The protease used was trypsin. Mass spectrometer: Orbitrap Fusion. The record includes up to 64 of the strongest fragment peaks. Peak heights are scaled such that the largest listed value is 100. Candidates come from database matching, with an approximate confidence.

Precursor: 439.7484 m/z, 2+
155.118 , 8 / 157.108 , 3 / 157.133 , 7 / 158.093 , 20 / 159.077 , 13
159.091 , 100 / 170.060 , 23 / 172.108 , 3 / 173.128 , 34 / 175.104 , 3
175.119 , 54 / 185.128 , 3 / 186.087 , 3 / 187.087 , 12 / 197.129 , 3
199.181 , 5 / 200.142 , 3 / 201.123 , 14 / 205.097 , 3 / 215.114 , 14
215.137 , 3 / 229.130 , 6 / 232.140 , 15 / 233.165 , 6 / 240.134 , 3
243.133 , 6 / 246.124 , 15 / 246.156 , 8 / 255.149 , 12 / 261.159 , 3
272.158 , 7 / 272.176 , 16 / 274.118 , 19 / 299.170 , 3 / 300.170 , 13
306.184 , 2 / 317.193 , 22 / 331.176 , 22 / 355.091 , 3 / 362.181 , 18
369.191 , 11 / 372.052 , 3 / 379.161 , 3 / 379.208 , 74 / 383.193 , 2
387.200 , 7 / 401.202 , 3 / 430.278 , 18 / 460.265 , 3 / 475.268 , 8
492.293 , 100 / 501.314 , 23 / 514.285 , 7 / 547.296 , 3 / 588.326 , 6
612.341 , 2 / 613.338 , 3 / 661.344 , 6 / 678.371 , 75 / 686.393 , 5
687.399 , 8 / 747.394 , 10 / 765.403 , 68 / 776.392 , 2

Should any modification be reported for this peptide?
Negative.

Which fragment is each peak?
ion	m/z
y1-H2O	157.108
y1-NH3	158.093
imm W	159.091
a2	173.128
y1	175.119
b2	201.123
int(FG)	205.097
y2-NH3	215.114
y2	232.140
int(LF-CO)	233.165
int(SW-CO)	246.124
int(LF)	261.159
int(WL-CO)	272.176
int(SW)	274.118
int(WL)	300.170
y5-NH3++	331.176
y3-NH3	362.181
b3-H2O	369.191
y3	379.208
b3	387.200
y4-NH3	475.268
y4	492.293
y5-NH3	661.344
y5	678.371
y6-H2O	747.394
y6	765.403

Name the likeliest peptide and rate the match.
LSWLFGR
Certainty: firm
Other candidates: none close
Apparently also in the isolation window: TGLIELGQALAAR/3 at m/z 438.26, with b2 159.077, y2 246.156, b3 272.158, y3 317.193, y4 430.278, y5 501.314, b5 514.285, y7 686.393